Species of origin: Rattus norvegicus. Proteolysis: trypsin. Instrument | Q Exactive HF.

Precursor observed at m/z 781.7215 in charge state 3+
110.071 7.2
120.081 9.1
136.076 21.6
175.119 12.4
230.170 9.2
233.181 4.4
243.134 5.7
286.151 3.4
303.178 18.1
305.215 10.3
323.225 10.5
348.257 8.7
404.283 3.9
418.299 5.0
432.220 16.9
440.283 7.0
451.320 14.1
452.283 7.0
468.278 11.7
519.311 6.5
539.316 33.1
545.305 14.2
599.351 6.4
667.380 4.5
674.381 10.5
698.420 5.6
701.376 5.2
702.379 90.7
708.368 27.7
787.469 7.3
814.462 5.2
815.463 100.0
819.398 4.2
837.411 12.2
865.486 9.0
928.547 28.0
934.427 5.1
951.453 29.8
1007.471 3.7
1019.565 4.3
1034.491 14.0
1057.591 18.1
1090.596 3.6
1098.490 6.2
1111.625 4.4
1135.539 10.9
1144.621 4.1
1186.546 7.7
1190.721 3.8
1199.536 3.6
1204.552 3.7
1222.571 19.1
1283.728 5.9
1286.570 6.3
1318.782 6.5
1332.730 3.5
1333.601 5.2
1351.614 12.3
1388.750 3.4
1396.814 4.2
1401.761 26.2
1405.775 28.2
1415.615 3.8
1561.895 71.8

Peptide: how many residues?
It contains 16 residues.

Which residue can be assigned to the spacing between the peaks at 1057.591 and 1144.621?
Gap: 87.030 | Match: serine (S) | Residue mass: 87.032

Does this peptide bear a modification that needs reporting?
Yes. Present: a TMTpro tag on the N-terminus and oxidation on M9.

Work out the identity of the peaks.
175.119 is y1 +R, 303.178 is y2 +Q, 432.220 is y3 +E, 545.305 is y4 +I, 708.368 is y5 +Y, 837.411 is y6 +E, 951.453 is y7 +N, 1098.490 is y8 +M[Oxidation], 1199.536 is y9 +T, 1286.570 is y10 +S, 1415.615 is y11 +E, 468.278 is b1 +[TMTpro]-Y, 539.316 is b2 +A, 702.379 is b3 +Y, 815.463 is b4 +L, 928.547 is b5 +L, 1057.591 is b6 +E, 1144.621 is b7 +S, 286.151 is y2-NH3, 819.398 is y6-H2O, 934.427 is y7-NH3, 1034.491 is y8-CH4SO, 1135.539 is y9-CH4SO, 1222.571 is y10-CH4SO, 1351.614 is y11-CH4SO, 440.283 is a1, 674.381 is a3, 787.469 is a4, 243.134 is LE internal, 136.076 is imm Y, 305.215 is whole tag

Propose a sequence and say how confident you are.
1) [TMTpro]-YAYLLESTM[Oxidation]NEYIEQR: 99%

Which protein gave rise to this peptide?
Glutamate receptor 1 (Gria1, P19490), residues 714 to 729; number of other genes with the same peptide: 1.

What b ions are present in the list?
b1, b2, b3, b4, b5, b6 and b7.

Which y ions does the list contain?
y1, y2, y3, y4, y5, y6, y7, y8, y9, y10 and y11.